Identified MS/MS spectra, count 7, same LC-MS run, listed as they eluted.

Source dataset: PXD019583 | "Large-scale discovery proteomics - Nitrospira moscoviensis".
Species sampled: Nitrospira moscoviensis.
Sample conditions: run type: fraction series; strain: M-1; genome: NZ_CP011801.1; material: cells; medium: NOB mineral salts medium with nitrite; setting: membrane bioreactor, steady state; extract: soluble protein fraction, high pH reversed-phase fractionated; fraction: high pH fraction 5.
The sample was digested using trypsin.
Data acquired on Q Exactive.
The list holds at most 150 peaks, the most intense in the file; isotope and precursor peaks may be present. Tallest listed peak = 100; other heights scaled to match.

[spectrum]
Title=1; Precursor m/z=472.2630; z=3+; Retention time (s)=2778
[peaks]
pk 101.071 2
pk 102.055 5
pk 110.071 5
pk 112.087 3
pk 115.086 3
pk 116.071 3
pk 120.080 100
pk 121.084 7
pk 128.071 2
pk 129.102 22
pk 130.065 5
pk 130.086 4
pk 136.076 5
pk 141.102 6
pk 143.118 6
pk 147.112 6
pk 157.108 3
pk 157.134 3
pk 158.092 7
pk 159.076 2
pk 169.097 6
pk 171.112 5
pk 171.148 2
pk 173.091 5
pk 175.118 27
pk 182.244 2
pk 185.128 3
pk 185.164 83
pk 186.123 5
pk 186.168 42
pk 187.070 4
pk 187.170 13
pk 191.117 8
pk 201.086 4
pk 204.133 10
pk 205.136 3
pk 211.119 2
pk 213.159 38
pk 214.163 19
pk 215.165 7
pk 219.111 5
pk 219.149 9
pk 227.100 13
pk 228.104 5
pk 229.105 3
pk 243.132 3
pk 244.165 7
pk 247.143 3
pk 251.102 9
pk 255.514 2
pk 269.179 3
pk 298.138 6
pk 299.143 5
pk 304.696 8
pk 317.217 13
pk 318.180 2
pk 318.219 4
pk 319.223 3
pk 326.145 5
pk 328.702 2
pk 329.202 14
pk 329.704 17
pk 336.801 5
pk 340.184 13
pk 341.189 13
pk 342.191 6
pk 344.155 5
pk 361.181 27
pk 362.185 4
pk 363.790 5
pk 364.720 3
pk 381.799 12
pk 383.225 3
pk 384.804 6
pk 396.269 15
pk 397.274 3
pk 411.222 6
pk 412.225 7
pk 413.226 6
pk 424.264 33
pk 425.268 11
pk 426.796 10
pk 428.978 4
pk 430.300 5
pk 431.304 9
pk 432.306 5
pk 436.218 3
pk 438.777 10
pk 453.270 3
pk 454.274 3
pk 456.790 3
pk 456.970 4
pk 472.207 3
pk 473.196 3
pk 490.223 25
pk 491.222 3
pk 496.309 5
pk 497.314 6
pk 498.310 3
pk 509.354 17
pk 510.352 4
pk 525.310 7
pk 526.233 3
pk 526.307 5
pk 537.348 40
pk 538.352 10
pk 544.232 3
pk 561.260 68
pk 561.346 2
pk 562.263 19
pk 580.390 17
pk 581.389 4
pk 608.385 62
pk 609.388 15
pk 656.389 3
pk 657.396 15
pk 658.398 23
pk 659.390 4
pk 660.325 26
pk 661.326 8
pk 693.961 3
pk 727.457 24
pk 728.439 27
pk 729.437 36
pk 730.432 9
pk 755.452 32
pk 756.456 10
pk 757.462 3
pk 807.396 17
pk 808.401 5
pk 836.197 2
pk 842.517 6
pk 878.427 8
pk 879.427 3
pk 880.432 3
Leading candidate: RAPVIAFVAEGER
Assignment confidence: very strong
Chemical formula: C63H103N19O18
Neutral mass: 1413.767 Da
Fragment matches: 102.055 [imm(E)]; 112.087 [imm(R-17)]; 120.080 [imm(F)]; 121.084 [imm(F)+i]; 141.102 [internal-AP-28]; 143.118 [internal-VA-28]; 157.108 [y1-18]; 157.134 [internal-IA-28]; 158.092 [y1-17]; 159.076 [internal-EG-28]; 169.097 [internal-AP]; 171.112 [internal-VA]; 173.091 [internal-AE-28]; 175.118 [y1]; 185.128 [internal-IA]; 185.164 [internal-VI-28]; 187.070 [internal-EG]; 191.117 [internal-AF-28]; 201.086 [internal-AE]; 211.119 [b2-17]; 213.159 [internal-VI]; 219.111 [internal-AF]; 219.149 [internal-FV-28]; 247.143 [internal-FV]; 269.179 [b5^2]; 304.696 [b6^2]; 318.180 [internal-AFV]; 344.155 [y3-17]; 361.181 [y3]; 362.185 [y3+i]; 396.269 [a4]; 397.274 [a4+i]; 424.264 [b4]; 425.268 [b4+i]; 490.223 [y4]; 491.222 [y4+i]; 509.354 [a5]; 537.348 [b5]; 538.352 [b5+i]; 544.232 [y5-17]; 561.260 [y5]; 562.263 [y5+i]; 580.390 [a6]; 581.389 [a6+i]; 608.385 [b6]; 609.388 [b6+i]; 660.325 [y6]; 661.326 [y6+i]; 727.457 [a7]; 755.452 [b7]; 756.456 [b7+i]; 757.462 [b7+2i]; 807.396 [y7]; 808.401 [y7+i]; 878.427 [y8]; 879.427 [y8+i]; 880.432 [y8+2i]

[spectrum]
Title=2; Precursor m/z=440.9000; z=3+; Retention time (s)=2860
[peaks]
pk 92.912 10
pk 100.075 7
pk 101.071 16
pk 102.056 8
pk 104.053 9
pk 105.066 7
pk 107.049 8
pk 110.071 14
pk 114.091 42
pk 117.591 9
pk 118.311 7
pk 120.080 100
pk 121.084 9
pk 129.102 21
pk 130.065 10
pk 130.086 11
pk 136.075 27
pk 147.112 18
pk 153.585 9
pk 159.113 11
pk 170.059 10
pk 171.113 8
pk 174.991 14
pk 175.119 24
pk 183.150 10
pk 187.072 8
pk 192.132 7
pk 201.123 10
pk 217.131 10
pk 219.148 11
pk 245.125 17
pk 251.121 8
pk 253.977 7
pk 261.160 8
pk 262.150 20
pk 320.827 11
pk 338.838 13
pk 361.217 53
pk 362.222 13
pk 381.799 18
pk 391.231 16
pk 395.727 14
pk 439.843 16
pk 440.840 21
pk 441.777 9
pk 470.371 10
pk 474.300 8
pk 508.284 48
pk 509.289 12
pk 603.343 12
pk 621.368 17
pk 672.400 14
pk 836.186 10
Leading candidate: VSQQAADLFVSR
Assignment confidence: strong
Chemical formula: C57H93N17O19
Neutral mass: 1319.678 Da
Fragment matches: 101.071 [imm(Q)]; 120.080 [imm(F)]; 121.084 [imm(F)+i]; 159.113 [a2]; 175.119 [y1]; 245.125 [y2-17]; 262.150 [y2]; 361.217 [y3]; 362.222 [y3+i]; 508.284 [y4]; 509.289 [y4+i]; 621.368 [y5]

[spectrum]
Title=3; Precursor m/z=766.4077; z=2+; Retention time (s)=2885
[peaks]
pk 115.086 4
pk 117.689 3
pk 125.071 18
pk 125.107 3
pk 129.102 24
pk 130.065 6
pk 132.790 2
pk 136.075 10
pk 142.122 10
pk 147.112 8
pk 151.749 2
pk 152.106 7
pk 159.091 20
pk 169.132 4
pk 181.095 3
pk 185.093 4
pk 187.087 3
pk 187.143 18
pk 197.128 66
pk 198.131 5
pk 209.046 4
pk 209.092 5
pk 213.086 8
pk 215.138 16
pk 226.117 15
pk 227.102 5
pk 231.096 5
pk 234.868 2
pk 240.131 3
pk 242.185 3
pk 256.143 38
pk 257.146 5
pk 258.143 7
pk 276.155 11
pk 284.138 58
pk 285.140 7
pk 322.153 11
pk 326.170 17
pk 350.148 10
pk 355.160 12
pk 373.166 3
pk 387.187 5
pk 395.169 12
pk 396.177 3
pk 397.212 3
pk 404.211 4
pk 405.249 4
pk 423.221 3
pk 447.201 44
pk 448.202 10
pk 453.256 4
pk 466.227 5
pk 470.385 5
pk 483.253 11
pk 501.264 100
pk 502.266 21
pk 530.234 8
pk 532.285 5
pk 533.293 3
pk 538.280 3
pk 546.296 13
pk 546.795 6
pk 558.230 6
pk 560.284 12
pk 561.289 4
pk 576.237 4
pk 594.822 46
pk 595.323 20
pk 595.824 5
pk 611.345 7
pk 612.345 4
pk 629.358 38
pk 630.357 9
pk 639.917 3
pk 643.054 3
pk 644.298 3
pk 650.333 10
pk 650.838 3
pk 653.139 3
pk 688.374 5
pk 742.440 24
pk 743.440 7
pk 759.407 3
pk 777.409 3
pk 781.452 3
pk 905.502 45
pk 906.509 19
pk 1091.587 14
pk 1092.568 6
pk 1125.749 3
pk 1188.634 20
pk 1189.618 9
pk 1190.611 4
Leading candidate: LTEPWYIKPQEK
Assignment confidence: very strong
Chemical formula: C73H110N16O20
Neutral mass: 1530.801 Da
Fragment matches: 129.102 [y1-18]; 136.075 [imm(Y)]; 147.112 [y1]; 159.091 [imm(W)]; 187.143 [a2]; 197.128 [b2-18]; 198.131 [b2-18+i]; 209.092 [internal-EP-18]; 213.086 [internal-TE-18]; 215.138 [b2]; 226.117 [internal-PQ]; 227.102 [internal-EP]; 231.096 [internal-TE]; 242.185 [internal-IK]; 256.143 [internal-PW-28]; 257.146 [internal-PW-28+i]; 258.143 [y2-18]; 276.155 [y2]; 284.138 [internal-PW]; 285.140 [internal-PW+i]; 322.153 [internal-WY-28]; 326.170 [b3-18]; 350.148 [internal-WY]; 355.160 [internal-PQE]; 387.187 [y3-17]; 404.211 [y3]; 405.249 [internal-YIK]; 423.221 [b4-18]; 447.201 [internal-PWY]; 448.202 [internal-PWY+i]; 453.256 [y7^2]; 483.253 [y4-18]; 501.264 [y4]; 502.266 [y4+i]; 546.296 [y8^2]; 546.795 [y8^2+i]; 560.284 [internal-PWYI]; 561.289 [internal-PWYI+i]; 594.822 [y9^2]; 595.323 [y9^2+i]; 595.824 [y9^2+2i]; 611.345 [y5-18]; 612.345 [y5-18+i]; 629.358 [y5]; 630.357 [y5+i]; 650.333 [y10-18^2]; 650.838 [y10-18^2+i]; 688.374 [internal-PWYIK]; 742.440 [y6]; 743.440 [y6+i]; 905.502 [y7]; 906.509 [y7+i]; 1091.587 [y8]; 1188.634 [y9]

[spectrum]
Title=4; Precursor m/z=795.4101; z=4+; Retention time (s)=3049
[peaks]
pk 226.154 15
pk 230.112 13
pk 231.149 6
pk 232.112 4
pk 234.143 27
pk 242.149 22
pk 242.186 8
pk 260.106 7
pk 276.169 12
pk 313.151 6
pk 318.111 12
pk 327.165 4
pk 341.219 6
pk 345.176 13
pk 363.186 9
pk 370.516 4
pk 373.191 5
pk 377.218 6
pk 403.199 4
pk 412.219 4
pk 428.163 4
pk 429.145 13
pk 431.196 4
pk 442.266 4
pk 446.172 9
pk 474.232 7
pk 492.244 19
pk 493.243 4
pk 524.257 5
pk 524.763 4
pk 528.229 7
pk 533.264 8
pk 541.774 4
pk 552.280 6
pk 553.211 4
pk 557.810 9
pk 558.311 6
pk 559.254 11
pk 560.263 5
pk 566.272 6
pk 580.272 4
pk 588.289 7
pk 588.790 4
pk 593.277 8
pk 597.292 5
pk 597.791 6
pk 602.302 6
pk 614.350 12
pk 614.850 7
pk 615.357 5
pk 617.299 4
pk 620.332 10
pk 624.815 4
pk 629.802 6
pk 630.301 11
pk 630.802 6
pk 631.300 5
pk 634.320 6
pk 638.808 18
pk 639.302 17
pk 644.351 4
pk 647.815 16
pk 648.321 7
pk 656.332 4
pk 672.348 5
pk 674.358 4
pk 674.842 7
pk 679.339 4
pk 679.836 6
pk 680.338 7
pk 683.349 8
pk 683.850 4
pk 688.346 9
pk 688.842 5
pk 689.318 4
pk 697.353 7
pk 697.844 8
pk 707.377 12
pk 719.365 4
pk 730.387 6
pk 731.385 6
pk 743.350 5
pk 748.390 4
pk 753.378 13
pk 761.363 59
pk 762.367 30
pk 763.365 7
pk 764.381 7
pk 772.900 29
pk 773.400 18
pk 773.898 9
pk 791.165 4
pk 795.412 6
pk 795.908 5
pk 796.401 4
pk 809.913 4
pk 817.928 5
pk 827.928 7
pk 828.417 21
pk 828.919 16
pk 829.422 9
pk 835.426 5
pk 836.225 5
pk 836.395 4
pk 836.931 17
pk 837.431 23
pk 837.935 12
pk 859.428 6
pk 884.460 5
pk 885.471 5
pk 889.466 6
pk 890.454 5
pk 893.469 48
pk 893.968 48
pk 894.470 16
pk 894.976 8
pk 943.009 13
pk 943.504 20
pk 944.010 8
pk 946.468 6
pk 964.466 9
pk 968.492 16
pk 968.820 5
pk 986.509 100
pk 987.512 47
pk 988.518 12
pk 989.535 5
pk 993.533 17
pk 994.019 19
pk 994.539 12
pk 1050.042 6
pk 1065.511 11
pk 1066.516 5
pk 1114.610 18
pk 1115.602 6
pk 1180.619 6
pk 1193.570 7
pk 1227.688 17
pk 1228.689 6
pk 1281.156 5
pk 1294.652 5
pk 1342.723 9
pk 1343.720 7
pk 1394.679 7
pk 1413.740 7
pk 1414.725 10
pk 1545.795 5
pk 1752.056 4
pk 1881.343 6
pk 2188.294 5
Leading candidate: KFTDKQSETQTVLQMADLKPKPATEESK
Assignment confidence: very strong
Chemical formula: C137H228N36O48S
Neutral mass: 3177.611 Da
Fragment matches: 226.154 [internal-KP]; 230.112 [internal-TQ]; 232.112 [internal-QM-28]; 234.143 [y2]; 242.149 [internal-LQ]; 242.186 [internal-LK]; 260.106 [internal-QM]; 276.169 [b2]; 318.111 [internal-MAD]; 341.219 [internal-VLQ]; 345.176 [y3-18]; 363.186 [y3]; 373.191 [internal-LQM]; 377.218 [b3]; 431.196 [internal-MADL]; 442.266 [internal-QTVL]; 446.172 [internal-QMAD]; 474.232 [b4-18]; 492.244 [b4]; 493.243 [b4+i]; 524.257 [b9-18^2]; 524.763 [b9-18^2+i]; 528.229 [internal-PATEE]; 533.264 [b9^2]; 557.810 [y10^2]; 558.311 [y10^2+i]; 588.289 [b10-18^2]; 588.790 [b10-18^2+i]; 593.277 [y5]; 597.292 [b10^2]; 597.791 [b10^2+i]; 614.350 [y11^2]; 614.850 [y11^2+i]; 615.357 [y11^2+2i]; 620.332 [b5]; 638.808 [b11-18^2]; 647.815 [b11^2]; 648.321 [b11^2+i]; 688.346 [b12-18^2]; 688.842 [b12-18^2+i]; 697.353 [b12^2]; 707.377 [y13^2]; 730.387 [b6-18]; 731.385 [b6-18+i]; 743.350 [y7-18]; 748.390 [b6]; 761.363 [y7]; 762.367 [y7+i]; 763.365 [y7+2i]; 764.381 [y14-17^2]; 772.900 [y14^2]; 773.400 [y14^2+i]; 773.898 [y14^2+2i]; 791.165 [precursor-17^4]; 795.412 [precursor^4]; 817.928 [b14^2]; 827.928 [y15-18^2]; 828.417 [y15-17^2]; 828.919 [y15-17^2+i]; 829.422 [y15-17^2+2i]; 835.426 [b7]; 836.931 [y15^2]; 837.431 [y15^2+i]; 837.935 [y15^2+2i]; 884.460 [y16-18^2]; 889.466 [y8]; 893.469 [y16^2]; 893.968 [y16^2+i]; 894.470 [y16^2+2i]; 894.976 [y16^2+3i]; 943.009 [y17^2]; 943.504 [y17^2+i]; 944.010 [y17^2+2i]; 946.468 [b8-18]; 964.466 [b8]; 968.492 [y26^3]; 968.820 [y26^3+i]; 986.509 [y9]; 987.512 [y9+i]; 988.518 [y9+2i]; 993.533 [y18^2]; 1065.511 [b9]; 1066.516 [b9+i]; 1114.610 [y10]; 1193.570 [b10]; 1227.688 [y11]; 1228.689 [y11+i]; 1342.723 [y12]; 1343.720 [y12+i]; 1413.740 [y13]

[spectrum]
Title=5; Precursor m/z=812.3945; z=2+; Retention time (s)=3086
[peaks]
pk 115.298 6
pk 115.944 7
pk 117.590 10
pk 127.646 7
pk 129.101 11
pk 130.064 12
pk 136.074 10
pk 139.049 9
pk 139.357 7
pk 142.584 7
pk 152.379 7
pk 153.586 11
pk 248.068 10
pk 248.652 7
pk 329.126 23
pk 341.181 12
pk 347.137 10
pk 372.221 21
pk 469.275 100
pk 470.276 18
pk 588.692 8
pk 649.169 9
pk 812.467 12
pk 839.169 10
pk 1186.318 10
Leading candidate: C(+57.02)SVTAGSMVYVPPGAK
Assignment confidence: strong
Chemical formula: C70H114N18O22S2
Neutral mass: 1622.774 Da
Fragment matches: 129.101 [y1-18]; 136.074 [imm(Y)]; 248.068 [b2]; 329.126 [b3-18]; 347.137 [b3]; 372.221 [y4]; 469.275 [y5]; 470.276 [y5+i]

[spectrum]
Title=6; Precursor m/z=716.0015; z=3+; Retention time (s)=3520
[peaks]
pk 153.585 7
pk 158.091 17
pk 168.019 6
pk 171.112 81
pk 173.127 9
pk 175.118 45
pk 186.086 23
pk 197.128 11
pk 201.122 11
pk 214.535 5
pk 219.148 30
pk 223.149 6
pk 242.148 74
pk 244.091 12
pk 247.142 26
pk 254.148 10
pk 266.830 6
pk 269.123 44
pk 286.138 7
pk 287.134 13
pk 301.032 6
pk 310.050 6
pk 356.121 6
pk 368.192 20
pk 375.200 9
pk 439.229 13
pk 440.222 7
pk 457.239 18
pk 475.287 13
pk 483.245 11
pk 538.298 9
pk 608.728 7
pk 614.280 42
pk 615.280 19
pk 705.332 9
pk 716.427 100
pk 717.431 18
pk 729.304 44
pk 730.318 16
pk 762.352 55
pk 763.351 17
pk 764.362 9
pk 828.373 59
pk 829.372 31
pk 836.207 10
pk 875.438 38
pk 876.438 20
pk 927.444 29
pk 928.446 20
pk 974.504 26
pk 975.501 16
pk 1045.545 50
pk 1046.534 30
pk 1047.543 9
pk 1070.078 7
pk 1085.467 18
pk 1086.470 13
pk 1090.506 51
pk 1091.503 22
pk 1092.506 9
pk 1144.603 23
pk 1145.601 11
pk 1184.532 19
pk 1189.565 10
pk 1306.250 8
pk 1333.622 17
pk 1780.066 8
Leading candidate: GIAVDQNDGSVYVVDMGNHR
Assignment confidence: very strong
Chemical formula: C89H140N28O32S
Neutral mass: 2144.983 Da
Fragment matches: 158.091 [y1-17]; 171.112 [b2]; 175.118 [y1]; 242.148 [b3]; 244.091 [internal-DQ]; 286.138 [internal-AVD]; 483.245 [y4]; 614.280 [y5]; 615.280 [y5+i]; 729.304 [y6]; 828.373 [y7]; 829.372 [y7+i]; 927.444 [y8]; 928.446 [y8+i]; 1090.506 [y9]; 1091.503 [y9+i]; 1092.506 [y9+2i]; 1189.565 [y10]; 1333.622 [y12]

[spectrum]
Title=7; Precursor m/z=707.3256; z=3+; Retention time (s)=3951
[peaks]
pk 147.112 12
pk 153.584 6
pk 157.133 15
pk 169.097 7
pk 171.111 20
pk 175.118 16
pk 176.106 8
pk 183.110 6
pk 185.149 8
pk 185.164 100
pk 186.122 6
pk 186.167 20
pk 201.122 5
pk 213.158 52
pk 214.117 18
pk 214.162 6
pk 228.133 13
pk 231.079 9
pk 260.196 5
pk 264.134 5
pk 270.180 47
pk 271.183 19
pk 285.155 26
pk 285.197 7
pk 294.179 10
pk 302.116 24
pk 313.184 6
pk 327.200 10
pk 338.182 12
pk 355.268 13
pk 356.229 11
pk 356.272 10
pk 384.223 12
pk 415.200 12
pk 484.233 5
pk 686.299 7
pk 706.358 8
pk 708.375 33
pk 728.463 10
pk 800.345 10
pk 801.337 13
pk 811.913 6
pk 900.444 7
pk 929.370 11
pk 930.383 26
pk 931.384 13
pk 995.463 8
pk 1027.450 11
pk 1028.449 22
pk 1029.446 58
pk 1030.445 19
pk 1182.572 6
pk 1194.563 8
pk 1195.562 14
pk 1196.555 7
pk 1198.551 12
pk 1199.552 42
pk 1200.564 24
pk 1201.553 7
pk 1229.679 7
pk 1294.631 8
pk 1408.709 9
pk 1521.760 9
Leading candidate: VAVYDGSYHVVDSSEMSFK
Assignment confidence: strong
Chemical formula: C94H138N22O32S
Neutral mass: 2118.955 Da
Fragment matches: 147.112 [y1]; 171.111 [b2]; 270.180 [b3]; 271.183 [b3+i]; 294.179 [y2]; 930.383 [y8]; 931.384 [y8+i]; 1029.446 [y9]; 1030.445 [y9+i]